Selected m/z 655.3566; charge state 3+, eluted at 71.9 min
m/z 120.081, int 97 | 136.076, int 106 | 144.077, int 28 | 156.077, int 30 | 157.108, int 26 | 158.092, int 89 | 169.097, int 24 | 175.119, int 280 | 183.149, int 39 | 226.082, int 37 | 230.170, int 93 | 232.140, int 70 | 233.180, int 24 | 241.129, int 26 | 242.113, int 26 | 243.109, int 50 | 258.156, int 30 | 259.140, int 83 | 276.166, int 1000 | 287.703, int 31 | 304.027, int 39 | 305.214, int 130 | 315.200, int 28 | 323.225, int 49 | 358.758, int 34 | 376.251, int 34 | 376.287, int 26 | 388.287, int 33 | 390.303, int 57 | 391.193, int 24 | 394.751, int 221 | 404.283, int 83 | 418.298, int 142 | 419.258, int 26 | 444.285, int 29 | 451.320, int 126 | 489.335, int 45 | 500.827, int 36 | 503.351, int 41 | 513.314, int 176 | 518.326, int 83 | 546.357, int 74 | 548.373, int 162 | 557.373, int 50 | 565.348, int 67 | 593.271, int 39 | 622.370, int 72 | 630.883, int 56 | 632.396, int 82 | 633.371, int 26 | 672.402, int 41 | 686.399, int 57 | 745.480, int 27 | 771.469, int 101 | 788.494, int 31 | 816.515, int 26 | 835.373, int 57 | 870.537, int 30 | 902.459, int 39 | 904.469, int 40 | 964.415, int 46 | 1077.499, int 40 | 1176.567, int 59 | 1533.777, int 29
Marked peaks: 157.108 is y1-H2O+ | 158.092 is y1-NH3+ | 175.119 is y1+ | 243.109 is NQ internal | 258.156 is y2-H2O+ | 259.140 is y2-NH3+ | 276.166 is y2+ | 287.703 is b2++ | 305.214 is whole tag | 390.303 is a1+ | 391.193 is y3+ | 394.751 is b4++ | 418.298 is b1+ | 444.285 is b5++ | 500.827 is b6++ | 557.373 is b2-NH3+ | 565.348 is b7++ | 593.271 is y5+ | 622.370 is b8++ | 686.399 is b9++ | 771.469 is b4-NH3+ | 788.494 is b4+ | 835.373 is y7+ | 870.537 is b5-NH3+ | 964.415 is y8+ | 1077.499 is y9+ | 1176.567 is y10+
Proposed peptides:
- [+304.2071]-IRVDVLENQAMDTR: 0.99
Calculated mass: 1963.0481 Da
Share of listed intensity explained: 59%
Cleavages seen: 11 of 13
Precursor neutral mass: 1963.048 Da
Further peaks fit a co-eluting peptide: [+304.2071]-VVEIAPATHLDPQLR/3 at m/z 655.05, with 503.351 is b2+ | 513.314 is y4+ | 632.396 is b3+ | 745.480 is b4+ | 816.515 is b5+

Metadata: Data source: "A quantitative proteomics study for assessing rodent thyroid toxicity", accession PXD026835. Source organism: Rattus norvegicus. The digestion used trypsin. Fragmentation by HCD; spectra measured on Q Exactive HF.